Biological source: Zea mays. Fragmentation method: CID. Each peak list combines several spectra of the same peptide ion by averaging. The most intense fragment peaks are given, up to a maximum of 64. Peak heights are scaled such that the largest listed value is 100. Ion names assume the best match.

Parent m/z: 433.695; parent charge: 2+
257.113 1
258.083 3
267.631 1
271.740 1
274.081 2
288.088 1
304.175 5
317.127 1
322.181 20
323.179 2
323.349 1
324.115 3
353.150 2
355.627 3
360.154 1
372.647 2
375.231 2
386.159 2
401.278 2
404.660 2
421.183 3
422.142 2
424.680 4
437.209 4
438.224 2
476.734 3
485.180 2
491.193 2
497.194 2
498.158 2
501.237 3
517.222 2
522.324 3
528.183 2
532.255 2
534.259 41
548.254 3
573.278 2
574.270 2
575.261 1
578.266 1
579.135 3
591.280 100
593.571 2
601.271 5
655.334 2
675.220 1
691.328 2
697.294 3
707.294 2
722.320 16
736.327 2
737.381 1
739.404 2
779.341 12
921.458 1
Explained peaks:
322.181	y2
437.209	y3
534.259	y4
267.631	y4^2+
591.280	y5
722.320	y6
779.341	y7
304.175	y2-H2O
353.150	y6-NH3^2+
258.083	b3-H2O
424.680	precursor-H2O^2+
360.154	PDF internal
323.179	y2 M+1
Hits:
1) SGMGPDFR | very high
PTMs: none
Chemical formula: C36H55N11O12S
Bond coverage: 6 of 7
Order taken from the database: F7-R8